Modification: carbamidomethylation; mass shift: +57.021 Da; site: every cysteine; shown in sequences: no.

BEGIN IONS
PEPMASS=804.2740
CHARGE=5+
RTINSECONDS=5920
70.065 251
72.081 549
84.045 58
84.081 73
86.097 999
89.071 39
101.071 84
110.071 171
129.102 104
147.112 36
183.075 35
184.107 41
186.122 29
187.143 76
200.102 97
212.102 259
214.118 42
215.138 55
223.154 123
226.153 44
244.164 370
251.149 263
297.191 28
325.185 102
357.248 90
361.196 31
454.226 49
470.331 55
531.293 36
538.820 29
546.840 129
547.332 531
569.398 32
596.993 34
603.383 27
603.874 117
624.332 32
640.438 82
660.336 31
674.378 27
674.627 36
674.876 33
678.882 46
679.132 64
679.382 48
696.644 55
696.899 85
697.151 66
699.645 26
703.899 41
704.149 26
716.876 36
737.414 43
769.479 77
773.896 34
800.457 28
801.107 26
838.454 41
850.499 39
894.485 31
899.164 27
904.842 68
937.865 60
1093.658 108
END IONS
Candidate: HLQLAIRNDEELNKLLGKVTIAQGGVLPNIQ[+0.9840]AVLLPK
Certainty: leaning
Lower-ranked matches: HLQLAIRNDEELNKLLGKVTIAQGGVLPN[+0.9840]IQAVLLPK (doubtful); HLQLAIRNDEELNKLLGKVTIAQGGVLPNIQAVLLPK picked at isotope +1 (doubtful)
Observed mass: 4016.334 Da
Identified fragments, taking the likeliest candidate: 86.10 = L/I immonium, 72.08 = V immonium, 547.33 = y10²⁺, 244.16 = y2, 251.15 = b2, 212.10 = int(PN), 70.07 = P immonium, 110.07 = H immonium, 223.15 = a2, 603.87 = y11²⁺, 1093.66 = y10, 129.10 = y1-H2O, 325.19 = int(LPN), 200.10 = int(AQ), 357.25 = y3, 101.07 = Q immonium, 640.44 = y6, 769.48 = y7, 187.14 = int(TI-CO), 84.08 = K-NH3 immonium, 904.84 = b25³⁺, 937.87 = b26³⁺, 84.05 = E-H2O immonium, 215.14 = int(TI), 470.33 = y4, 454.23 = int(PNIQ[+0.9840]), 226.15 = y2-H2O, 214.12 = int(GGV), 184.11 = int(PN-CO), 716.88 = b12²⁺, 531.29 = b9²⁺, 147.11 = y1, 773.90 = b13²⁺, 624.33 = int(PNIQ[+0.9840]AV), 569.40 = y5, 894.49 = b15²⁺, 361.20 = b3-H2O, 660.34 = b11²⁺, 538.82 = y10-NH3²⁺, 186.12 = int(GK), 800.46 = b21³⁺

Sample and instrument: Organism of origin: Homo sapiens. The digestion used trypsin. Ions fragmented via HCD.